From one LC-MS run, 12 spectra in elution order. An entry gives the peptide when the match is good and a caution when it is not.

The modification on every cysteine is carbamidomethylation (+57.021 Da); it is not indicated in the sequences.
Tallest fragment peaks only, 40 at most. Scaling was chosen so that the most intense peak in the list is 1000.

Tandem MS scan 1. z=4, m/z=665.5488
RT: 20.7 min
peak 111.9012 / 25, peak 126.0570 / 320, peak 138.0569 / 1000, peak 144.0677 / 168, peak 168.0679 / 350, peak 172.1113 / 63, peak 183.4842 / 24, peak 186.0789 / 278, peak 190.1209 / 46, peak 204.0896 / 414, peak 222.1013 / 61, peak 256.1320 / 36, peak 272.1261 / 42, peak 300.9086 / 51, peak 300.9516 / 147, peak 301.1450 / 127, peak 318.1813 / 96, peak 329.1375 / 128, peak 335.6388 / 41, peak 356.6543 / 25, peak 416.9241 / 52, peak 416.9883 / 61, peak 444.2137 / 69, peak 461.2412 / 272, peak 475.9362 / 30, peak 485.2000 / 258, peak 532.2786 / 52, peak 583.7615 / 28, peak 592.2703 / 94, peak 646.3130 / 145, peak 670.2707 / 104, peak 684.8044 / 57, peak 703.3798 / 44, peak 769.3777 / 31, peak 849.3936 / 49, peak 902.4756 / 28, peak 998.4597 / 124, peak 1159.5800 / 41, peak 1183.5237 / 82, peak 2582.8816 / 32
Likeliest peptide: unknown

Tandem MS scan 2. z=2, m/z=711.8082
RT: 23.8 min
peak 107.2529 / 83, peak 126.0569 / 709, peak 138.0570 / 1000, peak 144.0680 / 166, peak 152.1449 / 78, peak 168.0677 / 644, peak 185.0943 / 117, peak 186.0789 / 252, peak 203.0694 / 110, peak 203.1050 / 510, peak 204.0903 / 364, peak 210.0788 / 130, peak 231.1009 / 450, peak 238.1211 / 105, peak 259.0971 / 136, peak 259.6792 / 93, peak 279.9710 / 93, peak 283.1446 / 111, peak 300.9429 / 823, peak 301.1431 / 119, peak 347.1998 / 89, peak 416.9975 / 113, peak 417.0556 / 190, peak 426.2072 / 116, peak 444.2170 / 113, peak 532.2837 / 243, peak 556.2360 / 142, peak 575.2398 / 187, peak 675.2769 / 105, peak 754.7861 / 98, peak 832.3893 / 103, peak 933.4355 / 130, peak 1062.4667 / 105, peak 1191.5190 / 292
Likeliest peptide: no reliable match

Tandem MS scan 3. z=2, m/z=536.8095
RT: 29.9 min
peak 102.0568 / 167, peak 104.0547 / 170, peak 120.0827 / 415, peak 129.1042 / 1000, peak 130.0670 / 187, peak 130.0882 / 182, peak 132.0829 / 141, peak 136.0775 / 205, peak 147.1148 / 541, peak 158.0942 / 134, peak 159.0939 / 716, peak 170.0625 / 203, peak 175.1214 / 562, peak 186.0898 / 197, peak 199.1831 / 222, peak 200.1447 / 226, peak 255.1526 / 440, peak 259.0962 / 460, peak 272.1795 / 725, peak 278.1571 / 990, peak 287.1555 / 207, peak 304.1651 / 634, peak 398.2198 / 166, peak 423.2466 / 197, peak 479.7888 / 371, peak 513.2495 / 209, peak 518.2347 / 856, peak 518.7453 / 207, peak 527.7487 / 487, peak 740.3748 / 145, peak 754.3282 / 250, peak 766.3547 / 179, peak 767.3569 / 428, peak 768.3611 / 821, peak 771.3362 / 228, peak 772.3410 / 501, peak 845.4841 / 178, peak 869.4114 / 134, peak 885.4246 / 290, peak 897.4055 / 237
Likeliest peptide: unassigned

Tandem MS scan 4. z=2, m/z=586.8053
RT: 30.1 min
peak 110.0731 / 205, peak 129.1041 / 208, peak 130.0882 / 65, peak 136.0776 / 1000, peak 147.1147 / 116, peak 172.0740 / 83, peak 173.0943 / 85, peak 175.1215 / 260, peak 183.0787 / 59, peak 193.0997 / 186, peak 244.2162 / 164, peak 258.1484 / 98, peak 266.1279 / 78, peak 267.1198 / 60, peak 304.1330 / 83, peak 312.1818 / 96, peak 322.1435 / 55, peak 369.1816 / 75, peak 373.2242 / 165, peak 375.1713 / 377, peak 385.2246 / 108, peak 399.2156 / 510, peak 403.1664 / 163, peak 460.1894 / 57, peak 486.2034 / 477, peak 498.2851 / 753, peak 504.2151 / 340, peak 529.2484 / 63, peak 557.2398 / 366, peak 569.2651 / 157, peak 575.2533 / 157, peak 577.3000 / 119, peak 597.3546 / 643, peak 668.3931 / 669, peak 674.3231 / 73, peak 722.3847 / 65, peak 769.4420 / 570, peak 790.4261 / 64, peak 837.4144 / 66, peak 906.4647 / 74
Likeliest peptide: no peptide assigned

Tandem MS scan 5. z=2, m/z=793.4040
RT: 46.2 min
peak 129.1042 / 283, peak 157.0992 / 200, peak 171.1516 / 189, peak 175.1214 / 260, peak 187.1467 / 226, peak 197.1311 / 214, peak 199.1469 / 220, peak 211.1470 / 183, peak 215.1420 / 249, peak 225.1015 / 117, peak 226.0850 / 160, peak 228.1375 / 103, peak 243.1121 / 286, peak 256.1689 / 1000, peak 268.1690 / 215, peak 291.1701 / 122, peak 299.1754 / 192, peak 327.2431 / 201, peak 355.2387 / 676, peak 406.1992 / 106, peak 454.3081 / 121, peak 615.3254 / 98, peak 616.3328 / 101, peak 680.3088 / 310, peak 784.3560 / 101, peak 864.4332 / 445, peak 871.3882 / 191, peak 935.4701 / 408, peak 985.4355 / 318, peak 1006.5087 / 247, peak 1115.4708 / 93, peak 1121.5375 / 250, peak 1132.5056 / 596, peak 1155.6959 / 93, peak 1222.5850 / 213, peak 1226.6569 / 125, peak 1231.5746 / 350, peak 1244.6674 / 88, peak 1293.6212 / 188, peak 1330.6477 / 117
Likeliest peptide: not identified

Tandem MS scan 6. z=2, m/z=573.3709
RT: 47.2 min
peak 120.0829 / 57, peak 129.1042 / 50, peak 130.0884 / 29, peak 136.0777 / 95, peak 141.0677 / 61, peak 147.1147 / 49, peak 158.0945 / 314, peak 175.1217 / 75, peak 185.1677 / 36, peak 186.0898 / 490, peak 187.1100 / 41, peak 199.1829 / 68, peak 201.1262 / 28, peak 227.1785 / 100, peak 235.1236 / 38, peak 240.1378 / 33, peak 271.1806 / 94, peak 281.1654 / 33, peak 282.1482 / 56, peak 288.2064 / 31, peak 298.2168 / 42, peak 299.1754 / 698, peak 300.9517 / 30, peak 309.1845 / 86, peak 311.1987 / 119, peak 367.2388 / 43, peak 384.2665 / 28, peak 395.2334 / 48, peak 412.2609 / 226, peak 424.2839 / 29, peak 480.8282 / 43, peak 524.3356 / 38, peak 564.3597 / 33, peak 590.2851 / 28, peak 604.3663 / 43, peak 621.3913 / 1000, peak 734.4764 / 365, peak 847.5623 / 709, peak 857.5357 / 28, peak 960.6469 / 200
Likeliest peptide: no reliable match

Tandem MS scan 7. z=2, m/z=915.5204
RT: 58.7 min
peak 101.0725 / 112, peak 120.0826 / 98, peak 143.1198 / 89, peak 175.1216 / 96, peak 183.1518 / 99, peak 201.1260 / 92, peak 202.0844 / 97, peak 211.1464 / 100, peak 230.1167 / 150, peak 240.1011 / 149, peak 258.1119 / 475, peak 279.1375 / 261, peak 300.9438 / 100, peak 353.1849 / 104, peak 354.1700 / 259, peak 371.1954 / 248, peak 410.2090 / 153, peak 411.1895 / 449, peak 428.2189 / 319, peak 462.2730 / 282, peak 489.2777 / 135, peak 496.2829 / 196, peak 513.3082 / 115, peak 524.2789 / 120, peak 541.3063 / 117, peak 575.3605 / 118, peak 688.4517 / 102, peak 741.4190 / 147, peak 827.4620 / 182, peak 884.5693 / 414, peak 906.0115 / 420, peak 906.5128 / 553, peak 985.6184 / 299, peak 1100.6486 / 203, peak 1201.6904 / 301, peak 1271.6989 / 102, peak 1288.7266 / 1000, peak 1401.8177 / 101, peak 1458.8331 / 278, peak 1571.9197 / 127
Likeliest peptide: unassigned

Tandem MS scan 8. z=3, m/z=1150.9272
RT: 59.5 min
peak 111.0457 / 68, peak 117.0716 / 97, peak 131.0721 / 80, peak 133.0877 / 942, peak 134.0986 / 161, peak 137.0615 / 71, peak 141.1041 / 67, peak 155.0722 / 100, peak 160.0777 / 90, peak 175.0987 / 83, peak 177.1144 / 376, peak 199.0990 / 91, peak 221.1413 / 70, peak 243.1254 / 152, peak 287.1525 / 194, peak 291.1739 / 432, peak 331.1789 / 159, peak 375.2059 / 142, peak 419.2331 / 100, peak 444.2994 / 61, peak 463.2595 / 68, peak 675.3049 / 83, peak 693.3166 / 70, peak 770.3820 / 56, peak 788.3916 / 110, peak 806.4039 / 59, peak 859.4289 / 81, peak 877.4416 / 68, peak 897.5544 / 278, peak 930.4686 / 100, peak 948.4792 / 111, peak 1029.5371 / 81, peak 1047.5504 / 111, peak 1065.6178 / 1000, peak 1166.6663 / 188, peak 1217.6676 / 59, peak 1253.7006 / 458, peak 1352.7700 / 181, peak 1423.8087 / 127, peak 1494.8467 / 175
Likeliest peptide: not identified

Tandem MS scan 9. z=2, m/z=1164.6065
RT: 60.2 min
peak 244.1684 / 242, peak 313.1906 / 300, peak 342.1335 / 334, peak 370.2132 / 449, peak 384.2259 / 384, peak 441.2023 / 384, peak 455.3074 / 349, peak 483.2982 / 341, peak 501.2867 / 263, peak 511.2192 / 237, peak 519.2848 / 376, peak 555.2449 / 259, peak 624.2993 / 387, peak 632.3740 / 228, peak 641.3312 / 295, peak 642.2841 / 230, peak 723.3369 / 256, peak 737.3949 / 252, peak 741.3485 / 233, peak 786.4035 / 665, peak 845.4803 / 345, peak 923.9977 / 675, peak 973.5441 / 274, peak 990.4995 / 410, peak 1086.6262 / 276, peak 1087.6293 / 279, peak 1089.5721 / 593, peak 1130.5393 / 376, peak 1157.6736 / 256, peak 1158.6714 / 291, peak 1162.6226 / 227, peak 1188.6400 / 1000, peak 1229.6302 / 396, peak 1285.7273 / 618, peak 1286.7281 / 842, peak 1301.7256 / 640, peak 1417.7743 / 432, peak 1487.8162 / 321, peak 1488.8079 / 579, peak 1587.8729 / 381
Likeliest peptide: not identified

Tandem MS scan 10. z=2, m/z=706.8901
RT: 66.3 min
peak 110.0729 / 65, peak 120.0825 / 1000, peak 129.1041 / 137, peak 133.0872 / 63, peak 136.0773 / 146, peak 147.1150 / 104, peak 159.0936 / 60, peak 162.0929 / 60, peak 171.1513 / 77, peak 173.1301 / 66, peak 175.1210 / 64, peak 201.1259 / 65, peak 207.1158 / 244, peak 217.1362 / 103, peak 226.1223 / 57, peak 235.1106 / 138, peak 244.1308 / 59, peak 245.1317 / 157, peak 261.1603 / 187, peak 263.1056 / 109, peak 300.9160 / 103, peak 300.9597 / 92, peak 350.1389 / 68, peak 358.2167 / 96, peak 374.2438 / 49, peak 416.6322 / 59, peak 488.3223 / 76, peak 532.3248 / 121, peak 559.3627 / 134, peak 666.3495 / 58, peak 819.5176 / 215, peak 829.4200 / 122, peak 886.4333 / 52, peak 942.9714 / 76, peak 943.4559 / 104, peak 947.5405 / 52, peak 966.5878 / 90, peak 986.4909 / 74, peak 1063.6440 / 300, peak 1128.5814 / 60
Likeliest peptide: no confident match

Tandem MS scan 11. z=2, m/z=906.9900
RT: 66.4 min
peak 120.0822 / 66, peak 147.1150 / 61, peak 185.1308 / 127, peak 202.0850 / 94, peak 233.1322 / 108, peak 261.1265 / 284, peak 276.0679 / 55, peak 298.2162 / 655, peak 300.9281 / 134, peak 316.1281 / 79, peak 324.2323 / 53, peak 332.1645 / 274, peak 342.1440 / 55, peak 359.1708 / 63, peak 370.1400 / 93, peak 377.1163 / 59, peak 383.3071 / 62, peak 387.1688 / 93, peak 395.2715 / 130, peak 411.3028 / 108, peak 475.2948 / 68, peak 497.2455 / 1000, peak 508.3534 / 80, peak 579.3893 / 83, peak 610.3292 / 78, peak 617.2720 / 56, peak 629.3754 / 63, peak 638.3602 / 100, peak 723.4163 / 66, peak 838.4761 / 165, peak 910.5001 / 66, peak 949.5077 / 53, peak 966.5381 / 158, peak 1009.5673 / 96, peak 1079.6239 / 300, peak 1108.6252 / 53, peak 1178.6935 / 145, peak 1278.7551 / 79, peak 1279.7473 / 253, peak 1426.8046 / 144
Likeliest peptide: unidentified

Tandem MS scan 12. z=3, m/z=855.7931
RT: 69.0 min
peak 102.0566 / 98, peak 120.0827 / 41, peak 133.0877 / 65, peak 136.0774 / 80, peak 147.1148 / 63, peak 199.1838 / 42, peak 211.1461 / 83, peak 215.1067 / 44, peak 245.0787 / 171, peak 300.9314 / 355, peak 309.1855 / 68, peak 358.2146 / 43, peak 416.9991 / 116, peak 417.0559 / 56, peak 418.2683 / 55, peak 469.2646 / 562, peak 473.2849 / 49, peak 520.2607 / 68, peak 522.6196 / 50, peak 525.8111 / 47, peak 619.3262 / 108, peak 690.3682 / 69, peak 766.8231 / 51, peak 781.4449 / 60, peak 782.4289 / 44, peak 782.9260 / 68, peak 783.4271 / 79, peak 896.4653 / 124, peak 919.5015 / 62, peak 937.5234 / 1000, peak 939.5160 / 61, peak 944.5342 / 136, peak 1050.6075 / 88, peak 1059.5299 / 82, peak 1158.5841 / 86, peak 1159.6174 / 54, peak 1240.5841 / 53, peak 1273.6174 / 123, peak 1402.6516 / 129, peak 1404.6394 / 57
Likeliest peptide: YPIFFIDYVDELIPGEHVVATK
Certainty: 90%
Modified residues: none
Molecular formula: C124H181N25O34
Cleavages seen: 12 of 21
Marked peaks:
m/z 937.5234: y9+
m/z 469.2646: y9++
m/z 245.0787: internal-DE
m/z 1402.6516: b11+
m/z 896.4653: b7+
m/z 1273.6174: b10+
m/z 619.3262: internal-PGEHVV
m/z 102.0566: imm(E)
m/z 1050.6075: y10+
m/z 1158.5841: b9+
m/z 211.1461: internal-PI
m/z 1059.5299: b8+
m/z 136.0774: imm(Y)
m/z 783.4271: y7+
m/z 520.2607: internal-PGEHV
m/z 147.1148: y1+
m/z 919.5015: y9-H2O+
m/z 781.4449: b6+
m/z 418.2683: y4+
m/z 1159.6174: b20++
m/z 525.8111: y10++
m/z 215.1067: internal-VD
m/z 358.2146: internal-PIF
m/z 120.0827: imm(F)

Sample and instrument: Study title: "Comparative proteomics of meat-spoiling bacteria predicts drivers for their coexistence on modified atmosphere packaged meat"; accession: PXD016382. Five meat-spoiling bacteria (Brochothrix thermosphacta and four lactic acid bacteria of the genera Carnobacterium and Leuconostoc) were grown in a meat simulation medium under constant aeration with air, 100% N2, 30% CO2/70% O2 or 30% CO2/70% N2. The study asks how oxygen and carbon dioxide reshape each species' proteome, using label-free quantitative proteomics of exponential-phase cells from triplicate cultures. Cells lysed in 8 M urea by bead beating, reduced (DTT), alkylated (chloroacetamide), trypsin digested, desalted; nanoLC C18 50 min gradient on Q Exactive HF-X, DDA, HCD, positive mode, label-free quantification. Conditions of this sample: material: bacterial cells; medium: meat simulation medium; time: exponential growth phase. The digestion used trypsin. Fragmentation was carried out by HCD, with Q Exactive HF-X as the instrument.